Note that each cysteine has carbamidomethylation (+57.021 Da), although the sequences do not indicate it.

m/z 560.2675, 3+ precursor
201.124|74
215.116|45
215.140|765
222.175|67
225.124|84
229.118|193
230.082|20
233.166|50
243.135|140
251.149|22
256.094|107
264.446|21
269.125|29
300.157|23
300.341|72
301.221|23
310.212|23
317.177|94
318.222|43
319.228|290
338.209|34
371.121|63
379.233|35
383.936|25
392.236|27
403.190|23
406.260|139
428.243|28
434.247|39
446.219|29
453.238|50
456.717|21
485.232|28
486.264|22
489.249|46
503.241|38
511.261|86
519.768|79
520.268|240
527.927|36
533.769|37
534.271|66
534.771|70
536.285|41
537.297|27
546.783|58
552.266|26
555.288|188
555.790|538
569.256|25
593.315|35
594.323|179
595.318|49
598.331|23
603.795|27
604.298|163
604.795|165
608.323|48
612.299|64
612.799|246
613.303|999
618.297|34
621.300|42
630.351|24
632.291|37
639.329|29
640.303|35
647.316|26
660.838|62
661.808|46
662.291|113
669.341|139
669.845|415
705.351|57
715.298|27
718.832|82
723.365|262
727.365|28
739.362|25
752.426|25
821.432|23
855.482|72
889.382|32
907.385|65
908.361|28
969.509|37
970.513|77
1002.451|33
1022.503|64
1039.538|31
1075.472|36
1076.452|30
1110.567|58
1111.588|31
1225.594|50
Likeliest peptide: EIIDAS[+79.9663]DK[+4.0251]EGMSPAK[+4.0251]
Chance of being right: 0.99
Formula: C66H104[2H]8N17O29PS | Precursor mass error: +2.0 ppm | Matched intensity: 60% | From protein: Serine/threonine-protein kinase PRP4 homolog (PRP4K, Q13523) | Organism: Homo sapiens | Residues the ladder does not order: E1-I2, D4-A5, A14-K15
Fragment annotation:
201.124,int. ID-CO
215.140,a2
222.175,y2
225.124,b2-H2O
229.118,int. ID
243.135,b2
300.157,int. IDA
319.228,y3
338.209,b3-H2O
406.260,y4
428.243,y8++
453.238,b4-H2O
520.268,y5-NH3
537.297,y5
555.790,y11-H3PO4++
569.256,y10++
594.323,y6
613.303,y12-H3PO4++
662.291,y12++
669.845,y13-H3PO4++
705.351,y7-H2O
718.832,y13++
723.365,y7
855.482,y8
970.513,y9
1039.538,y10-H3PO4
1110.567,y11-H3PO4
1225.594,y12-H3PO4

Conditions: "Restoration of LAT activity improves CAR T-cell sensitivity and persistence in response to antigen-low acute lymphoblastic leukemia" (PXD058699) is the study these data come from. Source organism: Homo sapiens. Conditions of this sample: strain: Jurkat (CD22BBz CAR clone) co-incubated with NALM6; material: cells; time: 15 min co-incubation; extract: phosphopeptides (TiO2 and Fe-NTA enrichment); fraction: high pH fraction 11. The peptides result from digestion with trypsin. Fragmentation by HCD; spectra measured on Q Exactive HF-X.